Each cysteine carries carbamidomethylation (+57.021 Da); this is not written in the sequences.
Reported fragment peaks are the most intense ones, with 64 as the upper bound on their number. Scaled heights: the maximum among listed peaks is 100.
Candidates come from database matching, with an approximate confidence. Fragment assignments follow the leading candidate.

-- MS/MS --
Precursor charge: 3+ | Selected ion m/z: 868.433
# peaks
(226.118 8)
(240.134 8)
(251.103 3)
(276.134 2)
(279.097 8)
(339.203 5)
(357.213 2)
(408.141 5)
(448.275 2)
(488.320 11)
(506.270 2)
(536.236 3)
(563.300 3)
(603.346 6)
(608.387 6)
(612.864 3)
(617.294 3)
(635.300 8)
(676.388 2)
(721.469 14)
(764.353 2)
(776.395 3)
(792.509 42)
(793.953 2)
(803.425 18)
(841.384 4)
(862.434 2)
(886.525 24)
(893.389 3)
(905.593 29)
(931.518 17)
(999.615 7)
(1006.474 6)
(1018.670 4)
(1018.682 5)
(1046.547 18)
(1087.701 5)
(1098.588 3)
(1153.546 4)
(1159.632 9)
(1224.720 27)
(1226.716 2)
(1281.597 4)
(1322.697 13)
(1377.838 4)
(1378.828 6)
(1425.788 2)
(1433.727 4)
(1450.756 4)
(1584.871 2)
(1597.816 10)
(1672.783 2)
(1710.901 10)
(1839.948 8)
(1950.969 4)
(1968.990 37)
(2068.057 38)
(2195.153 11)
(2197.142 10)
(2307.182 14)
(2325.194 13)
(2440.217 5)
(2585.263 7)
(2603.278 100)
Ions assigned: y4+ at 488.32, y5+ +D at 603.35, y7+ +AE at 803.43, y8+ +K at 931.52, y9+ +D at 1046.55, y10+ +L at 1159.63, y11+ +Y at 1322.70, y12+ +Q at 1450.76, y13+ +F at 1597.82, y14+ +L at 1710.90, y15+ +E at 1839.95, y16+ +E at 1968.99, y17+ +V at 2068.06, y18++ +K at 1098.59, y19+ +E at 2325.19, y20+ +D at 2440.22, b2+ +YD at 279.10, b3+ +E at 408.14, b4+ +K at 536.24, b5+ +V at 635.30, b6+ +E at 764.35, b7+ +E at 893.39, b8+ +L at 1006.47, b9+ +F at 1153.55, b10+ +Q at 1281.60, b13+ +YLD at 1672.78, y12-NH3+ at 1433.73, y16-H2O+ at 1950.97, y19-H2O+ at 2307.18, b5-H2O+ at 617.29, a2+ at 251.10, prec-H2O+++ at 862.43, prec+ at 2603.28, internal FQ at 276.13, internal EKV-H2O at 339.20, internal EKV at 357.21
Peptide: YDEKVEELFQYLDKAEDILSR, probability 99%
PTMs: none | Molecular formula: C117H179N27O40 | Monoisotopic mass: 2602.2803 Da | Taxon: Nematostella vectensis | Neutral mass: 2602.277 Da | Order taken from the database: A15-E16, I18-R21

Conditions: Sampled organism(s): Nematostella vectensis. Peptides were generated by digestion with trypsin. The mass spectrometer was Q Exactive. Processing: isotope clusters collapsed and converted to charge 1; other peaks left as measured.